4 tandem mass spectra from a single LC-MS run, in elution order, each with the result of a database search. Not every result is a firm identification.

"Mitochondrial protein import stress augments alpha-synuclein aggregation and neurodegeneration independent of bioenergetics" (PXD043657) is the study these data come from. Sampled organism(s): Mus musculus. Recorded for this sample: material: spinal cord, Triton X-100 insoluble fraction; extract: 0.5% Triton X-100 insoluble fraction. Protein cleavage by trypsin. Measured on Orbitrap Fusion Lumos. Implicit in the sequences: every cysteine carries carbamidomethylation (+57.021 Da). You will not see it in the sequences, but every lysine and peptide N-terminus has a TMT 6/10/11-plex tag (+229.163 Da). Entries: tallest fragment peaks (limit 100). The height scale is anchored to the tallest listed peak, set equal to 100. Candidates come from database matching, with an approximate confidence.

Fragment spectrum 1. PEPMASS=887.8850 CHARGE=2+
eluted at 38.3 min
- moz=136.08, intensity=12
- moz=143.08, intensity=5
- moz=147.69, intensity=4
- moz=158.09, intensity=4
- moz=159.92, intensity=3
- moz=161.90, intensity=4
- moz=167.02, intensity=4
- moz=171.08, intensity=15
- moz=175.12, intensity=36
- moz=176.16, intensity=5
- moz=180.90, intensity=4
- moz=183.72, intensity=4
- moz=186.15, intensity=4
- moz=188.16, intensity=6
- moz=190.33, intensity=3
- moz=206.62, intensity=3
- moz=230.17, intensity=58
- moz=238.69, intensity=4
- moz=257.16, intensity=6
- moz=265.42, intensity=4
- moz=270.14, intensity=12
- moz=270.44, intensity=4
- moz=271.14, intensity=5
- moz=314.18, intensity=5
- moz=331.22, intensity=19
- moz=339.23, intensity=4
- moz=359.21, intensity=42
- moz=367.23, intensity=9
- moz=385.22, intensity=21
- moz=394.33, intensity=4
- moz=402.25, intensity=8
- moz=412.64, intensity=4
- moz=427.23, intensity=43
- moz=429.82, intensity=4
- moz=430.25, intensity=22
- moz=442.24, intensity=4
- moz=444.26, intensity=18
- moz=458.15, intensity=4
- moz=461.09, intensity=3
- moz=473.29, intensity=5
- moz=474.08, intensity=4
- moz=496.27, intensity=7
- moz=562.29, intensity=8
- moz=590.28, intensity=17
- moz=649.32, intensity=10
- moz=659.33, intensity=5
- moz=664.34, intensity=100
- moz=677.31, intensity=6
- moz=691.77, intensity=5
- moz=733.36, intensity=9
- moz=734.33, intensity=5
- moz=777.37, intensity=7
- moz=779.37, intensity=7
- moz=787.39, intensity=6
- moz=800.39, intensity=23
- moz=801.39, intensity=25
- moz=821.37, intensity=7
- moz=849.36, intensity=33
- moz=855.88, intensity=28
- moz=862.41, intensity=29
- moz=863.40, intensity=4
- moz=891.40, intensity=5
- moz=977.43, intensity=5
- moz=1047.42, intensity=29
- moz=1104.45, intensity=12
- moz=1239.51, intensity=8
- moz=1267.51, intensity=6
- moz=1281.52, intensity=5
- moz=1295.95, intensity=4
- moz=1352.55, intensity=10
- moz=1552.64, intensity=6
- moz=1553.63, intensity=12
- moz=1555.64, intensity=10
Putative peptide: EACSGDM[Oxidation]DGYP[Oxidation]GVR
Certainty: 75%
Annotated peaks: immonium Y (136.08) | int(P[Oxidation]G-CO) (143.08) | y1-NH3 (158.09) | int(P[Oxidation]G) (171.08) | y1 (175.12) | intact tag (230.17) | y2-NH3 (257.16) | int(P[Oxidation]GV) (270.14) | y3-NH3 (314.18) | a1 (331.22) | b1 (359.21) | y4-NH3 (427.23) | b2 (430.25) | y4 (444.26) | a3 (562.29) | b3 (590.28) | a4 (649.32) | y6 (664.34) | b4 (677.31) | b5 (734.33) | y7 (779.37) | a6 (821.37) | b6 (849.36) | p-CH4SO++ (855.88) | y8-CH4SO (862.41) | y9-CH4SO (977.43) | b8-CH4SO (1047.42) | b9-CH4SO (1104.45) | b10-CH4SO (1267.51) | y12-CH4SO (1281.52) | y13-CH4SO (1352.55)

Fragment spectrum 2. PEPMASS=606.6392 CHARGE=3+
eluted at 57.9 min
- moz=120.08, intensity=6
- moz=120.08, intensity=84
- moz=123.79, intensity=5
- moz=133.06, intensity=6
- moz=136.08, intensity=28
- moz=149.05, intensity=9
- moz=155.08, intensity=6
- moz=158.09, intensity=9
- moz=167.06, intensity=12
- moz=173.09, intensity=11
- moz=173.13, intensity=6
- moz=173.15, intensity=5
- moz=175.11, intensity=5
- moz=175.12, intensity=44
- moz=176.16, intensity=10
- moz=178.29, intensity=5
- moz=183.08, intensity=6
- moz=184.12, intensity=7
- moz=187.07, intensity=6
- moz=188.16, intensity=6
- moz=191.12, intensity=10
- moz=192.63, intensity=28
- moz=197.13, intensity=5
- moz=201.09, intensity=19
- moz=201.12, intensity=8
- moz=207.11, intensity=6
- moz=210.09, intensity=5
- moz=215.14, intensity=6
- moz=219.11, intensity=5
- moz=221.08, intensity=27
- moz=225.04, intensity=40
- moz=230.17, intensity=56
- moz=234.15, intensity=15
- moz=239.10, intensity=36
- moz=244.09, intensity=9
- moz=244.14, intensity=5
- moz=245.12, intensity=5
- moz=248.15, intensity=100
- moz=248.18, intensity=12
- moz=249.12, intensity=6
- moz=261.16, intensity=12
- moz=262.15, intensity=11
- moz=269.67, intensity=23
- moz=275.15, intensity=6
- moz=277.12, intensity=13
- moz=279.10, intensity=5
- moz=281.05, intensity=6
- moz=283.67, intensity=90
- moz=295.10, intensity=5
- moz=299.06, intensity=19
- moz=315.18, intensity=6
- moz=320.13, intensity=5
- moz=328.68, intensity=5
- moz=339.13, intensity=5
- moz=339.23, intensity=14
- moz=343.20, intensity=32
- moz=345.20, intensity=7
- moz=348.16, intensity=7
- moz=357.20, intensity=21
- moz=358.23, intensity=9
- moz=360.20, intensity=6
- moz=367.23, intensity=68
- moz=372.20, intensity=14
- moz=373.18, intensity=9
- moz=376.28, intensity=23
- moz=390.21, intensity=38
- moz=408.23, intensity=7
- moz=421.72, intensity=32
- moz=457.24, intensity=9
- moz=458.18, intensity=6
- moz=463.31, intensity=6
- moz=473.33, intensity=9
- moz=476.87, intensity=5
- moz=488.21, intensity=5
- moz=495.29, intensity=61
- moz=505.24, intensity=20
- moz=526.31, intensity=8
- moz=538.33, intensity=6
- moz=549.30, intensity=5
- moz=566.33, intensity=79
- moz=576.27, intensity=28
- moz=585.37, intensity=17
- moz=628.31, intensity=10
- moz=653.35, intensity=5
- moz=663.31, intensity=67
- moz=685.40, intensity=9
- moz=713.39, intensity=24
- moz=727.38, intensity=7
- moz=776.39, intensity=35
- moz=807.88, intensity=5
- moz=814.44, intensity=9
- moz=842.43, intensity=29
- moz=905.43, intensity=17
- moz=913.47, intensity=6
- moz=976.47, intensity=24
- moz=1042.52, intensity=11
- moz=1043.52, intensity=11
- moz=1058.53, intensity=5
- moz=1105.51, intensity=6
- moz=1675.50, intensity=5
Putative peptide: HQAFEAELSAN[Deamidated]QSR
Certainty: 99%
Source protein: Spectrin alpha chain, non-erythrocytic 1 (Sptan1, P16546) | Organism: Mus musculus | Residues whose order the peaks leave open: none
Annotated peaks: immonium F (120.08) | y1-NH3 (158.09) | int(EA-CO) (173.09) | int(LS-CO) (173.13) | y1 (175.12) | int(EA-H2O) (183.08) | b1++ (184.12) | int(AN[Deamidated]) (187.07) | int(AF-CO) (191.12) | int(EA) (201.09) | int(LS) (201.12) | int(AF) (219.11) | intact tag (230.17) | int(N[Deamidated]Q) (244.09) | y2-H2O (244.14) | y2-NH3 (245.12) | b2++ (248.15) | int(FE-CO) (249.12) | y2 (262.15) | b3-NH3++ (275.15) | int(FE) (277.12) | b3++ (283.67) | a1 (339.23) | int(AFE) (348.16) | b4++ (357.20) | b1 (367.23) | y3-H2O (372.20) | y3-NH3 (373.18) | y3 (390.21) | b5++ (421.72) | b6++ (457.24) | y4-NH3 (488.21) | b2 (495.29) | y4 (505.24) | a3 (538.33) | b3-NH3 (549.30) | b3 (566.33) | y5 (576.27) | y6 (663.31) | a4 (685.40) | b4 (713.39) | y7 (776.39) | a5 (814.44) | b5 (842.43) | y8 (905.43) | b6 (913.47) | y9 (976.47) | b7 (1042.52) | b7 M+1 (1043.52) | y10 (1105.51)

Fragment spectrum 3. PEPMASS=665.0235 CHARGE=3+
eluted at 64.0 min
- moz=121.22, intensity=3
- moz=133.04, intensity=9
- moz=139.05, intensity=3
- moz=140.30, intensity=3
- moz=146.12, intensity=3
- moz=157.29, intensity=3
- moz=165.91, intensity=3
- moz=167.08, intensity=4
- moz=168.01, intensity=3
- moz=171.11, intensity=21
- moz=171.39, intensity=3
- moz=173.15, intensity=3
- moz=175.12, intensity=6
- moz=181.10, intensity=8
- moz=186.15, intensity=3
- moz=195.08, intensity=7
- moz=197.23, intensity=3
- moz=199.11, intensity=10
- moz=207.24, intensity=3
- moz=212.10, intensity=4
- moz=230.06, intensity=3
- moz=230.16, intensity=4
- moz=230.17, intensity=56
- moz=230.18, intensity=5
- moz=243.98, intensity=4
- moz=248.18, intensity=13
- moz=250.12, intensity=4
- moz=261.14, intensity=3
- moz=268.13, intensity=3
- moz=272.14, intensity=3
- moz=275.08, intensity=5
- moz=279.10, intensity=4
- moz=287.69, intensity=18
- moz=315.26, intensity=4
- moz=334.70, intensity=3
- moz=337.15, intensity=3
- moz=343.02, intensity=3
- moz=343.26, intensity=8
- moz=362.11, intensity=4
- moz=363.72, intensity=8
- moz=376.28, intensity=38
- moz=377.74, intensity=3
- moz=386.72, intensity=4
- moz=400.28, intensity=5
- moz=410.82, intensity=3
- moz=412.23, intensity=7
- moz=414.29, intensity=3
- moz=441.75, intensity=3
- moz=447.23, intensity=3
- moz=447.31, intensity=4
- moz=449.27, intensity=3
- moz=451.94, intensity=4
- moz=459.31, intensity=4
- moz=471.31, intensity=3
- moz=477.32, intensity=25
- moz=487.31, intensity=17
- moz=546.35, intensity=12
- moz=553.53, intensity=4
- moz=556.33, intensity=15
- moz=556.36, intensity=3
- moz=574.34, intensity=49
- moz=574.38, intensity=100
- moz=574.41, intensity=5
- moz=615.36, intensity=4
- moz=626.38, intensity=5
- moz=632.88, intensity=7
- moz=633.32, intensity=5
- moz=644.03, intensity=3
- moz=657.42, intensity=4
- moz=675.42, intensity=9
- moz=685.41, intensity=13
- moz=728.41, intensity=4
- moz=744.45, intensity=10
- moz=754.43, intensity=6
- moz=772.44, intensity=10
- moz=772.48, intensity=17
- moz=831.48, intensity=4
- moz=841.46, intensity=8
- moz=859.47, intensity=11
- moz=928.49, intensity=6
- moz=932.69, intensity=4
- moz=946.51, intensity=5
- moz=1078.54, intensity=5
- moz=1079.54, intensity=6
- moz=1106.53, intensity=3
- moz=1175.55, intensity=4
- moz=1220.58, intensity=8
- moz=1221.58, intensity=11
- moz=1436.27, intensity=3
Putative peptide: LGSSPTSSCNPTPTK at M+1
Certainty: 99%
Source protein: Cytospin-B (Specc1, Q5SXY1) | Organism: Mus musculus | Residues whose order the peaks leave open: P5-T6
Annotated peaks: immonium C(cam) (133.04) | int(PT-CO) (171.11) | int(PT-H2O) (181.10) | int(PT) (199.11) | int(NP) (212.10) | y2-H2O++ (230.16) | intact tag (230.17) | int(CN) (275.08) | y3++ (287.69) | a1 (315.26) | b1 (343.26) | int(SCN) (362.11) | y1 (376.28) | y5-H2O++ (377.74) | b2 (400.28) | a3 (459.31) | y2 (477.32) | b3 (487.31) | a4 (546.35) | b4-H2O (556.33) | y3-H2O (556.36) | b4 (574.34) | y3 (574.38) | y4-H2O (657.42) | y4 (675.42) | a6 (744.45) | b6-H2O (754.43) | b6 (772.44) | y5 (772.48) | a7 (831.48) | b7-H2O (841.46) | b7 (859.47) | b8-H2O (928.49) | b8 (946.51) | a9 (1078.54) | a9 M+1 (1079.54) | b9 (1106.53) | b10 (1220.58) | b10 M+1 (1221.58)

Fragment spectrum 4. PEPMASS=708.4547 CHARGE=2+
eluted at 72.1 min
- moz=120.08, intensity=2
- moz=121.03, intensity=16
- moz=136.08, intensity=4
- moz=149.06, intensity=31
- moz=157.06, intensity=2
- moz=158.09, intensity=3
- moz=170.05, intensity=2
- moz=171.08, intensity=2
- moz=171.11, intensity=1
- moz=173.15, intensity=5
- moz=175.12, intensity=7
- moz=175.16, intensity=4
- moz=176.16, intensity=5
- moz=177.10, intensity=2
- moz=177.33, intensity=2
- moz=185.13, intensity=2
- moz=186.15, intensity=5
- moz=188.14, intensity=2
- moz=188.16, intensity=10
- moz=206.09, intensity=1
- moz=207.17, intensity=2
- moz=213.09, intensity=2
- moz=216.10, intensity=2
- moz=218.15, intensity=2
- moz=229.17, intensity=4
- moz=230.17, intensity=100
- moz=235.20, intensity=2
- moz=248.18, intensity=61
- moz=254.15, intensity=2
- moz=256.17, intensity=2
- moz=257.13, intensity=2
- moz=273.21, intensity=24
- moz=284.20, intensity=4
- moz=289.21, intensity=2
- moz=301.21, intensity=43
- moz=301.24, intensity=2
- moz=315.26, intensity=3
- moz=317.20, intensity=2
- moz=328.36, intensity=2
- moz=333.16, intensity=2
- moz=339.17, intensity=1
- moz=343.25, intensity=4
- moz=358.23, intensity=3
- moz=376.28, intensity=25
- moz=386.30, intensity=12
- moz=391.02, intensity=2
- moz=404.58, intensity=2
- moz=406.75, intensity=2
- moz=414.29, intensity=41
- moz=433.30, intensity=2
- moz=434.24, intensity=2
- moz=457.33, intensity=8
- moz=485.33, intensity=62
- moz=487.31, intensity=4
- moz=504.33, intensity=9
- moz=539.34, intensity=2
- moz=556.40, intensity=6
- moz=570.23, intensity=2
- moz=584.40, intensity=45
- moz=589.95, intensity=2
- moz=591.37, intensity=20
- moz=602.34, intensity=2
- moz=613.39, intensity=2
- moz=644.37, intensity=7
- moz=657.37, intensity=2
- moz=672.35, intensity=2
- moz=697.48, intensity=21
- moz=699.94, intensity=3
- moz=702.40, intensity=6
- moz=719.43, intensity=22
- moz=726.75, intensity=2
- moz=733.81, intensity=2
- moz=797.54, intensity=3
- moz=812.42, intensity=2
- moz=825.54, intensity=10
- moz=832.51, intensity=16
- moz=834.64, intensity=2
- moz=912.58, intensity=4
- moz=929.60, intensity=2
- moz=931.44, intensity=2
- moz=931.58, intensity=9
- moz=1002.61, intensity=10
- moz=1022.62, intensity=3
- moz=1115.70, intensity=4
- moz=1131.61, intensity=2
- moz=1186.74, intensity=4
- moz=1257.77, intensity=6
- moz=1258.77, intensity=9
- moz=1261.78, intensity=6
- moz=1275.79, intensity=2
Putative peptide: ALAVIQSQK
Certainty: 99%
Source protein: C-type lectin domain family 2 member L (Clec2l, P0C7M9) | Organism: Mus musculus | Residues whose order the peaks leave open: none
Annotated peaks: int(AV) (171.11) | int(LA) (185.13) | int(QS) (216.10) | intact tag (230.17) | a1 (273.21) | int(LAV) (284.20) | b1 (301.21) | y1 (376.28) | a2 (386.30) | b2 (414.29) | a3 (457.33) | b3 (485.33) | y2-NH3 (487.31) | y2 (504.33) | a4 (556.40) | b4 (584.40) | y3 (591.37) | b5 (697.48) | p-NH3++ (699.94) | y4-NH3 (702.40) | y4 (719.43) | a6 (797.54) | b6 (825.54) | y5 (832.51) | b7 (912.58) | y6 (931.58) | y7 (1002.61) | b8-H2O (1022.62) | y8 (1115.70)